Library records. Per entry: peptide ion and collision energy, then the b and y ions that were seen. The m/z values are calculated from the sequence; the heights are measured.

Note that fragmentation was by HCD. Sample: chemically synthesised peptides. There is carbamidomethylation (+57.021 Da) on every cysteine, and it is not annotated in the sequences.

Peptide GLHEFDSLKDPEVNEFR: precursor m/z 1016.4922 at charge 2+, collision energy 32
175.119 5 y1
308.172 25 b3
322.187 10 y2
437.214 22 b4
451.230 1 y3
565.273 4 y4
584.283 6 b5
664.341 7 y5
699.310 11 b6
786.342 7 b7
793.384 1 y6
798.389 2 y13++
862.910 4 y14++
890.437 100 y7
899.426 7 b8
931.439 17 y15++
987.981 1 y16++
1005.464 16 y8
1027.521 3 b9
1133.559 14 y9
1142.548 14 b10
1246.643 6 y10
1333.675 14 y11
1448.702 10 y12
1595.770 13 y13
1724.813 6 y14

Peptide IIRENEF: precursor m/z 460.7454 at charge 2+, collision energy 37
166.086 100 y1
227.175 8 b2
256.663 1 b4++
295.129 2 y2
313.685 1 b5++
378.206 1 b6++
383.277 15 b3
512.319 15 b4
626.362 80 b5
694.315 62 y5
755.405 46 b6
807.400 52 y6

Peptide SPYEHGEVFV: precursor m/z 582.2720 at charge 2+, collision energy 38
118.086 35 y1
185.092 10 b2
265.155 43 y2
348.155 7 b3
400.664 14 b7++
477.198 7 b4
614.257 17 b5
671.278 22 b6
800.321 100 b7
899.389 36 b8

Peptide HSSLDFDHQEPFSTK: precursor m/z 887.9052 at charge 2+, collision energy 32
147.113 11 y1
225.098 84 b2
248.160 10 y2
312.130 6 b3
335.193 34 y3
534.231 6 b9++
540.241 39 b5
579.314 100 y5
598.752 9 b10++
647.278 12 b11++
708.356 21 y6
775.860 10 y13++
802.337 36 b7
819.376 52 y14++
939.396 10 b8
973.474 48 y8
1067.454 22 b9
1088.501 9 y9
1196.497 49 b10
1235.569 23 y10
1350.596 9 y11
1550.712 10 y13

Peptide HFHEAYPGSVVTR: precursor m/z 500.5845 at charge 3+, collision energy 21
276.122 3 b4++
276.167 1 y2
311.640 18 b5++
358.208 100 y7++
375.235 6 y3
393.172 38 b6++
422.194 1 b3
439.740 10 y8++
441.698 5 b7++
470.209 5 b8++
474.303 3 y4
513.725 3 b9++
551.236 2 b4
561.336 5 y5
618.357 13 y6
622.273 19 b5
715.410 46 y7
785.337 35 b6
878.473 2 y8

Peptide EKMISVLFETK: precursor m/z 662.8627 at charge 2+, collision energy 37
147.113 31 y1
248.160 100 y2
258.145 44 b2
377.203 36 y3
389.185 87 b3
502.269 11 b4
524.271 85 y4
598.341 4 y10++
637.356 55 y5
688.370 4 b6
736.424 24 y6
801.454 4 b7
823.456 85 y7
936.540 47 y8
1067.581 40 y9

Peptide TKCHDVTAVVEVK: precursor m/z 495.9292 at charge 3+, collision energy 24
147.113 16 y1
230.150 7 b2
237.650 2 y4++
246.181 64 y2
264.123 6 b4++
287.184 5 y5++
321.637 72 b5++
322.703 3 y6++
371.171 100 b6++
373.226 10 y7++
375.224 10 y3
390.181 2 b3
421.695 55 b7++
422.761 3 y8++
457.213 51 b8++
474.292 41 y4
506.748 51 b9++
527.240 7 b4
548.803 4 y10++
556.282 27 b10++
573.361 47 y5
620.803 55 b11++
628.819 54 y11++
642.266 25 b5
644.398 60 y6
670.337 5 b12++
692.866 8 y12++
741.335 14 b6
745.445 87 y7
842.383 4 b7
844.514 14 y8
913.420 7 b8
959.541 5 y9
1012.488 5 b9
1111.556 1 b10
1240.599 2 b11

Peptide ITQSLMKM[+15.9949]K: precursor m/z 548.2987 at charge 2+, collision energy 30
147.113 11 y1
215.139 28 b2
294.148 11 y2
343.198 1 b3
422.243 10 y3
430.230 8 b4
441.233 22 y7++
491.757 100 y8++
543.314 2 b5
553.284 19 y4
666.368 13 y5
674.354 2 b6
753.400 53 y6
881.458 32 y7
949.485 2 b8
982.506 20 y8

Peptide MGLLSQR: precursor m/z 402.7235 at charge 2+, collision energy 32
175.119 19 y1
189.069 33 b2
302.153 16 b3
303.178 3 y2
390.210 48 y3
503.294 60 y4
616.378 23 y5
673.399 100 y6

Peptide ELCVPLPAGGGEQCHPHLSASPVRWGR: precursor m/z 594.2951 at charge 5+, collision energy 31
175.119 3 y1
243.134 4 b2
385.725 1 y6++
403.165 19 b3
454.918 6 y12+++
464.759 1 y8++
500.604 2 y13+++
502.233 19 b4
508.275 9 y9++
553.948 4 y14+++
596.634 2 y15+++
599.286 14 b5
633.347 7 y11++
639.648 4 y16+++
658.655 11 y17+++
677.662 19 y18+++
681.873 55 y12++
696.670 100 y19+++
712.370 14 b6
720.349 67 y20+++
750.403 13 y13++
752.700 71 y21+++
790.394 2 y22+++
830.418 10 y14++
894.447 5 y15++
987.479 2 y17++
1015.990 3 y18++
1044.501 9 y19++
1080.019 6 y20++
1128.546 2 y21++

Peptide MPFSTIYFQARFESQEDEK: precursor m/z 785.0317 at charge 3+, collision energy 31
147.113 24 y1
229.101 16 b2
276.155 48 y2
376.169 39 b3
391.182 16 y3
463.201 8 b4
520.225 9 y4
648.284 3 y5
683.815 8 y11++
735.316 21 y6
838.881 55 y13++
840.396 7 b7
895.423 29 y14++
945.947 37 y15++
989.463 100 y16++
1062.997 65 y17++
1111.524 34 y18++
1167.528 3 y9
1238.565 12 y10
1366.623 2 y11
1676.755 4 y13

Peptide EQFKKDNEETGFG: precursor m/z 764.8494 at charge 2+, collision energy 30
223.108 100 y2
258.108 92 b2
280.129 20 y3
381.177 32 y4
405.177 11 b3
574.765 12 b9++
625.288 14 b10++
653.799 19 b11++
661.367 10 b5
727.333 18 b12++
776.394 11 b6
996.427 21 y9
1019.479 12 b8
1124.522 16 y10
1148.522 20 b9
1271.590 31 y11
1306.591 8 b11

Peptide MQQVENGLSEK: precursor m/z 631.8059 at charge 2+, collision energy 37
147.113 54 y1
260.106 100 b2
276.155 19 y2
363.187 89 y3
388.165 31 b3
476.271 13 y4
533.293 53 y5
647.336 45 y6
776.378 67 y7
875.447 51 y8
1003.505 35 y9
1131.564 6 y10